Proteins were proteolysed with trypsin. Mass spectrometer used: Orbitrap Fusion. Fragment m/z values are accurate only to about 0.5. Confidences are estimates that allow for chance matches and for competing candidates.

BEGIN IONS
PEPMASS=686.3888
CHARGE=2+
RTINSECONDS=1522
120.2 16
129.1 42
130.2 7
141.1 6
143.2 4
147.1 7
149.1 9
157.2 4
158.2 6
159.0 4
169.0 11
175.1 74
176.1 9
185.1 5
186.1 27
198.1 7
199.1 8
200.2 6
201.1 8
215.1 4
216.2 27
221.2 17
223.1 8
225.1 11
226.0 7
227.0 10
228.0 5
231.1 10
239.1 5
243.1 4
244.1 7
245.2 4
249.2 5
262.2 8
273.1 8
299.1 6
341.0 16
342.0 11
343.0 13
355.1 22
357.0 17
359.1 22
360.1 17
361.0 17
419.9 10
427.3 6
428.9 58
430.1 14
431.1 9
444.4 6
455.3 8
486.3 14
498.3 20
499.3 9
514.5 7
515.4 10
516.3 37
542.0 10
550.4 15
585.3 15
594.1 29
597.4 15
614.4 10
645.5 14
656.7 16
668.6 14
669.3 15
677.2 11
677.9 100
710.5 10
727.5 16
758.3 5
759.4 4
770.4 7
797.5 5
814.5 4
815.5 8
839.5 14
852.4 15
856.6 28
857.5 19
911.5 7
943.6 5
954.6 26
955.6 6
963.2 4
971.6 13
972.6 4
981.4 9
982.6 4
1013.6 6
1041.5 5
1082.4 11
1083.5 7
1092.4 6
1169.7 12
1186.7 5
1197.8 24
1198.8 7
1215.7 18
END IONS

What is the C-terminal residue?
Arginine, symbol R.

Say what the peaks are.
y1 at 175.1, y3 at 444.4, y4 at 515.4, y5 at 614.4, y6 at 727.5, y7 at 856.6, y7++ at 428.9, y8 at 971.6, y8++ at 486.3, y9++ at 550.4, y10 at 1186.7, y10++ at 594.1, b2 at 186.1, b3 at 273.1, b5 at 516.3, b7 at 758.3, b10 at 1041.5, b11 at 1197.8, y1-H2O at 157.2, y3-NH3 at 427.3, y5-NH3 at 597.4, y6-NH3 at 710.5, y8-NH3 at 954.6, b2-NH3 at 169.0, b9-NH3 at 911.5, a10 at 1013.6, y4-NH3 or b5-H2O at 498.3, y7-NH3 or b8-H2O at 839.5, y10-NH3 or a11 at 1169.7, y8-NH3 13C at 955.6, y8 13C at 972.6, b11 13C at 1198.8

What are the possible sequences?
GQSKDELVALRR
ID confidence: 99%

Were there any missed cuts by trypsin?
2; cleavage was missed after K4 and R11.

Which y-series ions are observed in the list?
y1, y3, y4, y5, y6, y7, y8, y9 and y10.

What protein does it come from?
Precorrin-6A synthase (Deacetylating) (cobF, A0R3P7), residues 37 to 48.

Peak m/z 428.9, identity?
At m/z 428.9 the ion is y7++, which denotes the last 7 residues (ELVALRR), charge 2+.